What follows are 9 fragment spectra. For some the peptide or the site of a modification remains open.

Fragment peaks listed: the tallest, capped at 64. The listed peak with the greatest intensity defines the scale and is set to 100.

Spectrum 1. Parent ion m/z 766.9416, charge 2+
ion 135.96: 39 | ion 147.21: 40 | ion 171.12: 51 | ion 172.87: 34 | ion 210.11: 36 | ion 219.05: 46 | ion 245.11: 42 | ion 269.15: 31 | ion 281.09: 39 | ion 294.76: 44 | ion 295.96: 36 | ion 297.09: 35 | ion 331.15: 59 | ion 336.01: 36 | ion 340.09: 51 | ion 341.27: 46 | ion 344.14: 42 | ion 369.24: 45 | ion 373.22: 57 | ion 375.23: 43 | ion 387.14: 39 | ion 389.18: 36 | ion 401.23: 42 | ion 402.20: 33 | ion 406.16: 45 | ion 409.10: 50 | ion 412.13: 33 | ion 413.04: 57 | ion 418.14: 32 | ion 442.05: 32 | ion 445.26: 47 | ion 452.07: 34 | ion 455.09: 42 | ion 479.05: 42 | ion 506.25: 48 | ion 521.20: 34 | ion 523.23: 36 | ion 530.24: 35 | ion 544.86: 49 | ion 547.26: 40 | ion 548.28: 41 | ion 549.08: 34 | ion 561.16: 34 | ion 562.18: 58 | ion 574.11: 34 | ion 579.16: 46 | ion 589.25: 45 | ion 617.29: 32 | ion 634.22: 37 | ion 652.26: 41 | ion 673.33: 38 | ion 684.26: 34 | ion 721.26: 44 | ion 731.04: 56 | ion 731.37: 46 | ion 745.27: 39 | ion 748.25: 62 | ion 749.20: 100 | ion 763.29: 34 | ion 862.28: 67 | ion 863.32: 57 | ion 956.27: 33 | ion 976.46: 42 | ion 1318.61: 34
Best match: unassigned
Measured neutral mass: 1531.869 Da

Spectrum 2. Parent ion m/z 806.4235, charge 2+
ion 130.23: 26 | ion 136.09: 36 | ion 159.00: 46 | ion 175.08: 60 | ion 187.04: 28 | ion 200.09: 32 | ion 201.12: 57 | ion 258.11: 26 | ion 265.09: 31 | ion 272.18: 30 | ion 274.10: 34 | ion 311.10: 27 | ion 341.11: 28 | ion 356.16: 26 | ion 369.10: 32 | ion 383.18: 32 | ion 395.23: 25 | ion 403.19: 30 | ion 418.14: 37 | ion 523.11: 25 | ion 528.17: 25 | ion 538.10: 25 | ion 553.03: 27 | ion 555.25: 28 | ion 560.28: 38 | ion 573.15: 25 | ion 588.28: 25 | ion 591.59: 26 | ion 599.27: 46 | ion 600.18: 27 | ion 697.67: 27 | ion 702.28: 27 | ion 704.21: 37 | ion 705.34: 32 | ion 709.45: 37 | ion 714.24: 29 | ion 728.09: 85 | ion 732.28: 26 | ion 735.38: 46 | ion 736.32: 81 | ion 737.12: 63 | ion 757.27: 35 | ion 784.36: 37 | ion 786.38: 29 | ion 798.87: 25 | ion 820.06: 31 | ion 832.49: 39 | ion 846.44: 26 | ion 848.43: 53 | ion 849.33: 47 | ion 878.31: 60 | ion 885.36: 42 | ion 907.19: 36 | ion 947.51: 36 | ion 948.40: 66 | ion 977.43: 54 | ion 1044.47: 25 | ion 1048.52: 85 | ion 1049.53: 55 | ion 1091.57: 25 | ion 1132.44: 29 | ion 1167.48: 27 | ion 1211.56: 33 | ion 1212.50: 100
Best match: EGLTYTVISNVPYR (prob. 0.95)
Calculated mass: 1610.8304 Da; Measured neutral mass: 1610.832 Da; Stretches of unproven order: E1-G2, L3-T4, S9-Y13
Annotation: y(1) (175.08), y(6) (735.38), y(7) (848.43), y(8) (947.51), y(9) (1048.52), y(10) (1211.56), b(2) (187.04), b(4)-H2O (383.18), a(2) (159.00), a(3) (272.18), immonium Y (136.09), y(9) M+1 (1049.53)

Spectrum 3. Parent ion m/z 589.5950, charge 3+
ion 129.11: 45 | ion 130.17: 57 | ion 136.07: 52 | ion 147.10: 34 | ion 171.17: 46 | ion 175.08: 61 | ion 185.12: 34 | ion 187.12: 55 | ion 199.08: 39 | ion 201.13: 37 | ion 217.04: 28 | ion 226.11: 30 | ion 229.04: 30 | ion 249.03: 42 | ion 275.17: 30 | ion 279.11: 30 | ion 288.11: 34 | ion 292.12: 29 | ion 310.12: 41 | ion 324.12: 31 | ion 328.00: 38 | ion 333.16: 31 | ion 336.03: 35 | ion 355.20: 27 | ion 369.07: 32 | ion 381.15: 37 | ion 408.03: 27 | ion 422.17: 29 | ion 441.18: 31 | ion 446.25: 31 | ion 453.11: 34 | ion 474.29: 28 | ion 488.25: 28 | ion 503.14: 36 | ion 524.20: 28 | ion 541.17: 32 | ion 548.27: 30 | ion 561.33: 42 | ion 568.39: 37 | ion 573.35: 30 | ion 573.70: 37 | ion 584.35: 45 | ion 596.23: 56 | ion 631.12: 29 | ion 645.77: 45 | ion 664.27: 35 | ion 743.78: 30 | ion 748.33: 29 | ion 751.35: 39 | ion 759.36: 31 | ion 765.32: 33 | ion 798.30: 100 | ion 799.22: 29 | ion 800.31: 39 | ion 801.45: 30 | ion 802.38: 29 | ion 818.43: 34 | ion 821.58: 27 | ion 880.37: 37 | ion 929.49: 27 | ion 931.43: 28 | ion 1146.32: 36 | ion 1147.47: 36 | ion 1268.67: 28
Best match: ESELYDTMAEHWQK (prob. 0.90)
Calculated mass: 1765.7618 Da; Measured neutral mass: 1765.763 Da; Stretches of unproven order: E1-S2, E3-Y5, D6-T7, A9-W12
Annotation: y(1) (147.10), y(2) (275.17), y(6) (798.30), y(7) (929.49), y(9)(2+) (573.70), b(2) (217.04), y(1)-H2O (129.11), immonium Y (136.07), y(6) M+1 (799.22)

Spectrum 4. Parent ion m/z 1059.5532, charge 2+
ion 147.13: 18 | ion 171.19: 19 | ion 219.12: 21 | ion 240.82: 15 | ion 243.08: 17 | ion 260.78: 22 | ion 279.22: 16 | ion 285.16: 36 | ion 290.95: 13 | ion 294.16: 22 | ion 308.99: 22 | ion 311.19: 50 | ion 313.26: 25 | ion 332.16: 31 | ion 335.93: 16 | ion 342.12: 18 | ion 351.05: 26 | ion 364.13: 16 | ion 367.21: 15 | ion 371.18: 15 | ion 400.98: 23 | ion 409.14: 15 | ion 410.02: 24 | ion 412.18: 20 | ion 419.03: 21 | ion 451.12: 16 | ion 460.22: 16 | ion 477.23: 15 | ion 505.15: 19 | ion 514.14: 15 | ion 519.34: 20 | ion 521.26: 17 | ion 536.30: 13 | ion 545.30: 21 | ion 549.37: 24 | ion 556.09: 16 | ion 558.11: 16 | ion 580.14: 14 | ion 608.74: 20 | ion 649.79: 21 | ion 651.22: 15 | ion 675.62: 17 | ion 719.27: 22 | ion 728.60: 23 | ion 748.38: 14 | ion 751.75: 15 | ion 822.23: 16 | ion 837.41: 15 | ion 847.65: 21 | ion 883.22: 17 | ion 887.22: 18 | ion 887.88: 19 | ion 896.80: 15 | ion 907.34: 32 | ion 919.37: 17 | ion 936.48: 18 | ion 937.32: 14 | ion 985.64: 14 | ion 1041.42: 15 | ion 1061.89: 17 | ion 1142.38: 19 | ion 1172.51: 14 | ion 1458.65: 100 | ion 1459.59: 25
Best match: none found
Measured neutral mass: 2117.092 Da

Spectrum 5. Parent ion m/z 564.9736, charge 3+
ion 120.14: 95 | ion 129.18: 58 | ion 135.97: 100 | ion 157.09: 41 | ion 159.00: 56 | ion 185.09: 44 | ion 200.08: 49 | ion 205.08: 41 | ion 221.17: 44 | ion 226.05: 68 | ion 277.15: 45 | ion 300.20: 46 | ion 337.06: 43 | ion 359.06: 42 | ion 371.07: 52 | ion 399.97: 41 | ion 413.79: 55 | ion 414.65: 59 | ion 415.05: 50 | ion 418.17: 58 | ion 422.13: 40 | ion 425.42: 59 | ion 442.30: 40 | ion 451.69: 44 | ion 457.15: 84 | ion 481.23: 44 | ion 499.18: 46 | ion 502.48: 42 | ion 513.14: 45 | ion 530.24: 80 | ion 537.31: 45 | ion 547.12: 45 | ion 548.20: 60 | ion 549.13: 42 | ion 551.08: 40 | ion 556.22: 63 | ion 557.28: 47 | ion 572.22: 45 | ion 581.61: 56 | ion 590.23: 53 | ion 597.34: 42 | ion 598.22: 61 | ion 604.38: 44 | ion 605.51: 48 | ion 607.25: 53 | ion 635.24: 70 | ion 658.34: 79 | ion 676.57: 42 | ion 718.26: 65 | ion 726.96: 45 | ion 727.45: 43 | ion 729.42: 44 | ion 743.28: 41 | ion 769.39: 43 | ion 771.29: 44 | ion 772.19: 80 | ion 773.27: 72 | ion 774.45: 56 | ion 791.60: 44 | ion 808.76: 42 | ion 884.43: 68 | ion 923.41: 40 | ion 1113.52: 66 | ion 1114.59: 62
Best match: unassigned
Measured neutral mass: 1691.899 Da

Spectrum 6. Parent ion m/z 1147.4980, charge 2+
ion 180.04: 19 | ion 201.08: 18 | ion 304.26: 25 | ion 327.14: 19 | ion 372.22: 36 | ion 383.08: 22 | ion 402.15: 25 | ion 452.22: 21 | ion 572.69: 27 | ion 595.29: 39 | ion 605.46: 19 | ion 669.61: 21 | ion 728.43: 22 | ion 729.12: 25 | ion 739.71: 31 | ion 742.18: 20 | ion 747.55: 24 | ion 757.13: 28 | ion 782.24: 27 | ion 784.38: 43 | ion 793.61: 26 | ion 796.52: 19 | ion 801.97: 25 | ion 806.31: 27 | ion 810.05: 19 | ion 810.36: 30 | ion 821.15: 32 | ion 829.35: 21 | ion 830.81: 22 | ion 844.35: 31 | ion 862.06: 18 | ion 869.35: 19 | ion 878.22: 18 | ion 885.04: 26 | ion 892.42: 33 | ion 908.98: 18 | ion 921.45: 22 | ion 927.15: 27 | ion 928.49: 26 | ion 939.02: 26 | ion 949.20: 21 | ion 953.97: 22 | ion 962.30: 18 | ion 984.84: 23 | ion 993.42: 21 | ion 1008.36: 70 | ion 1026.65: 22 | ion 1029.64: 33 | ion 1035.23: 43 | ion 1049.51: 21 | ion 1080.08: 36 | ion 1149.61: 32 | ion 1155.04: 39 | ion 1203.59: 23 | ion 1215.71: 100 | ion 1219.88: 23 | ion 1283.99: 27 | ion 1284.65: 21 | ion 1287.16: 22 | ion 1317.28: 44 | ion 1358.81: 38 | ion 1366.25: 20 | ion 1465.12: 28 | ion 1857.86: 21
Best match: no peptide assigned
Measured neutral mass: 2292.981 Da

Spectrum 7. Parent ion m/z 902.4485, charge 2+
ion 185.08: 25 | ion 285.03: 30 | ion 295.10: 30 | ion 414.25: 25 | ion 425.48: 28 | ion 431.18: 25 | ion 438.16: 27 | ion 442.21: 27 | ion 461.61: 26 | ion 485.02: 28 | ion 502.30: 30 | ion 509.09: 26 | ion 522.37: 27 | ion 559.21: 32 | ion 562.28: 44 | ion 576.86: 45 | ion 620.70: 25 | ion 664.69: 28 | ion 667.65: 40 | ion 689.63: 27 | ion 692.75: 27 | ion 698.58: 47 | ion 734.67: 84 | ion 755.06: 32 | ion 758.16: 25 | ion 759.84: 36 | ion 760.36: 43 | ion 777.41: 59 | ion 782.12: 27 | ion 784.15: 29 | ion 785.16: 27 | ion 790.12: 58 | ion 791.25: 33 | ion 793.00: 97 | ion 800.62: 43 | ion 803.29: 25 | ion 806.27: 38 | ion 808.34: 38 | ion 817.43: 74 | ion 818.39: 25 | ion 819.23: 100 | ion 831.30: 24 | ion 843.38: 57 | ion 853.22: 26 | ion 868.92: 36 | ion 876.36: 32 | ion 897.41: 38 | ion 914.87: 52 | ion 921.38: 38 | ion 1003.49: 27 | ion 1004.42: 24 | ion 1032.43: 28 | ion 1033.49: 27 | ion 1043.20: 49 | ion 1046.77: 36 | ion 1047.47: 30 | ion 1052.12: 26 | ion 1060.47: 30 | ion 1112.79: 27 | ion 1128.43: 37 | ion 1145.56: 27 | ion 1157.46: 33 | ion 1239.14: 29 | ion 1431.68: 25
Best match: unknown
Measured neutral mass: 1802.882 Da

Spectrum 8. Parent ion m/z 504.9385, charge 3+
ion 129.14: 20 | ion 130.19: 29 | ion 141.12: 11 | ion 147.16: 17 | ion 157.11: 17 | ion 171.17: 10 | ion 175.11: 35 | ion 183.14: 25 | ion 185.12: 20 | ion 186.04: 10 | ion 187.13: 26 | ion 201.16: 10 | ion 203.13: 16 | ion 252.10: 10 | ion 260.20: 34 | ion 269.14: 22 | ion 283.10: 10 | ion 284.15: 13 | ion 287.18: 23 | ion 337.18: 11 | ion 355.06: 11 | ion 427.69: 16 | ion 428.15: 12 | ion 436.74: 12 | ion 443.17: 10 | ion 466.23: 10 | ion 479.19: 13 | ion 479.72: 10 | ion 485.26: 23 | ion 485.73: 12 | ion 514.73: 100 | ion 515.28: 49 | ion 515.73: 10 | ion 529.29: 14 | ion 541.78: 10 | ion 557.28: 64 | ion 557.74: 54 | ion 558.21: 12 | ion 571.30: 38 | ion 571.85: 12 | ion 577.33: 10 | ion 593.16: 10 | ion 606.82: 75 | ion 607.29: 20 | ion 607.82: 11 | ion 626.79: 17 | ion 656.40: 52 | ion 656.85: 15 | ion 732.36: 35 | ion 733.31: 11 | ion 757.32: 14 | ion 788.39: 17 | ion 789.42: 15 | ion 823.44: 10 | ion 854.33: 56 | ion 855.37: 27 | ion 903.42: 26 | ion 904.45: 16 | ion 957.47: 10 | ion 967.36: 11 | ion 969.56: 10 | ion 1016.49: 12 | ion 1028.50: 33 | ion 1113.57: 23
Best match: ANTIPIDQREDLK (prob. 0.98)
Calculated mass: 1511.7944 Da; Measured neutral mass: 1511.794 Da; Stretches of unproven order: A1-T3, R9-D11
Annotation: y(1) (147.16), y(2) (260.20), y(6) (788.39), y(7) (903.42), y(8) (1016.49), y(9) (1113.57), y(9)(2+) (557.28), b(3) (287.18), b(8)(2+) (427.69), y(1)-H2O (129.14), b(3)-H2O (269.14), b(5)-H2O (479.19), y(7) M+1 (904.45)

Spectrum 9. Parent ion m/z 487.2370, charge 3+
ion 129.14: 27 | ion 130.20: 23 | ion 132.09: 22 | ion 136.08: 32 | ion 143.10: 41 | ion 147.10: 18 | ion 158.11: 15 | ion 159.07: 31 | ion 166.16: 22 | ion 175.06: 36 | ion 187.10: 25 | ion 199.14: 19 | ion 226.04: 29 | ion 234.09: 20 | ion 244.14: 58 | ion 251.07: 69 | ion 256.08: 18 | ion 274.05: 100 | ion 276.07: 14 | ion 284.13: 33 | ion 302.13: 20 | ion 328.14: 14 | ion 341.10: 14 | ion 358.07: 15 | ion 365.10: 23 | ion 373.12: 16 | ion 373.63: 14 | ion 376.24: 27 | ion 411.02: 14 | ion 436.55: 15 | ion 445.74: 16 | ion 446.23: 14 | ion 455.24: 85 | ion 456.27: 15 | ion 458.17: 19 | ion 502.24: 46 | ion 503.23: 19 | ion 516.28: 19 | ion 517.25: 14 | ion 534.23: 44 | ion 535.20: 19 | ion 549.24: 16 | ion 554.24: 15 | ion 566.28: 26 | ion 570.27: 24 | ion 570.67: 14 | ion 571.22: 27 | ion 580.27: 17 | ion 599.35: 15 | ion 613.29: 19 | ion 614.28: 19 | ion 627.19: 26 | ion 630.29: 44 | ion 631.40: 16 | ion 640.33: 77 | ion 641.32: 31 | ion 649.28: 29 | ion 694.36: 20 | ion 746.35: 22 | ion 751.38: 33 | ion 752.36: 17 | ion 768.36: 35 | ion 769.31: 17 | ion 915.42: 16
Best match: DWENFQGKPNPK (prob. 0.99)
Calculated mass: 1458.6892 Da; Measured neutral mass: 1458.689 Da; Stretches of unproven order: D1-W2, E3-N4, G7-K8
Annotation: y(1) (147.10), y(2) (244.14), y(3) (358.07), y(4) (455.24), y(6) (640.33), y(7) (768.36), y(8) (915.42), y(8)(2+) (458.17), y(10)(2+) (580.27), b(2) (302.13), y(1)-H2O (129.14), y(5)-NH3 (566.28), b(2)-H2O (284.13), a(2) (274.05), immonium W (159.07), y(4) M+1 (456.27), y(6) M+1 (641.32), y(7) M+1 (769.31)

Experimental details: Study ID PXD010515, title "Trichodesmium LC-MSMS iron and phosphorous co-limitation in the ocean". The sample was taken from Trichodesmium erythraeum IMS101. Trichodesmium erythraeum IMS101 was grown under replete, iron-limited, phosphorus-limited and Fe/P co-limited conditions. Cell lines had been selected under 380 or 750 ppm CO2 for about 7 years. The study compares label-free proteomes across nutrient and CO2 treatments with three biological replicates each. Proteins were proteolysed with trypsin. Acquisition was done on Orbitrap Fusion. Low-resolution MS/MS; allow 0.5 m/z on fragment masses.